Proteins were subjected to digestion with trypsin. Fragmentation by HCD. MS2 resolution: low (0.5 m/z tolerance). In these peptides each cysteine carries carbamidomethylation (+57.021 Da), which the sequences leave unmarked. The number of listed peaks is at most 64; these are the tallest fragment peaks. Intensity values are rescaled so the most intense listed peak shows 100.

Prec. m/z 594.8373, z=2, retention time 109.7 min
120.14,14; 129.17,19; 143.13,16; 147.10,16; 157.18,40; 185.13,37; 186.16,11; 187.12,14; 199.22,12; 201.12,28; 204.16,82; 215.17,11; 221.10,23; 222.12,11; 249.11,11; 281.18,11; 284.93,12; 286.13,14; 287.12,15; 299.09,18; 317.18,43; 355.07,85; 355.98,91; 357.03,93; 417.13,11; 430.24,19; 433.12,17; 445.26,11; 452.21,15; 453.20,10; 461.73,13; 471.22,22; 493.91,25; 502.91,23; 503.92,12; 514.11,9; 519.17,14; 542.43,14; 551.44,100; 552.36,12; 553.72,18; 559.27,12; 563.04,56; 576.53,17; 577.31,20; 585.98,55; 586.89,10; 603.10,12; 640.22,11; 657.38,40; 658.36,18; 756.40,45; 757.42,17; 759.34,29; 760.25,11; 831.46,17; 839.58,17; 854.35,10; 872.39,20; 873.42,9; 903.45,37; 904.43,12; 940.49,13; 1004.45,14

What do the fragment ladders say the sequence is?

At charge 2+, a precursor m/z of 594.8373 gives a neutral mass of 1187.660 Da.

y ions read from the C-terminal end; the starting point is water plus a proton (19.018):
y1 147.10: +128.08 = K/Q
y2 204.16: +57.06 = G
y3 317.18: +113.02 = L/I
y4 430.24: +113.06 = L/I
y6 657.38: +227.14 = tentatively A + R, or K/Q + V, or L/I + N, order unknown
y7 756.40: +99.02 = V
y8 903.45: +147.05 = tentatively F, or M(+15.99)
y9 1004.45: +101.00 = T
End of the y ladder to MH+: 184.22 = tentatively A + L/I, or P + S, order unknown

b series, reading in from the N-terminus, initial value a proton (1.007):
b2 185.13: +184.12 = tentatively A + L/I, or P + S, order unknown
b3 286.13: +101.00 = T
b4 433.12: +146.99 = tentatively F, or M(+15.99)
b ion 759.34: +326.22 = tentatively Y + Y
b ion 872.39: +113.05 = L/I
From the last b ion up to MH+ less water: 298.27 = residues not identified by this step

The steps fix (184.12 Da)T(146.99 Da)V(227.14 Da)LLG(K/Q), where a mass stands for residues that they leave open. Leu and Ile weigh the same, so both are written L.

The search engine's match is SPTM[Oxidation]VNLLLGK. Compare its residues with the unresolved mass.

184.12 Da is SP, whose residues add up to 184.085.
146.99 Da is M[Oxidation], whose residues add up to 147.035.
227.14 Da is NL, whose residues add up to 227.127.
Calculated mass 1187.658 Da; observed 1187.660 Da.

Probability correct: 0.99
Ions assigned: 147.10 y1; 204.16 y2; 317.18 y3; 430.24 y4; 657.38 y6; 756.40 y7; 903.45 y8; 452.21 y8^2; 1004.45 y9; 502.91 y9^2; 551.44 y10^2; 185.13 b2; 286.13 b3; 433.12 b4; 759.34 b7; 872.39 b8; 299.09 y3-H2O; 514.11 b5-H2O; 854.35 b8-H2O; 157.18 a2; 585.98 parent-H2O^2; 658.36 y6 iso1; 757.42 y7 iso1; 760.25 b7 iso1; 873.42 b8 iso1; 904.43 y8 iso1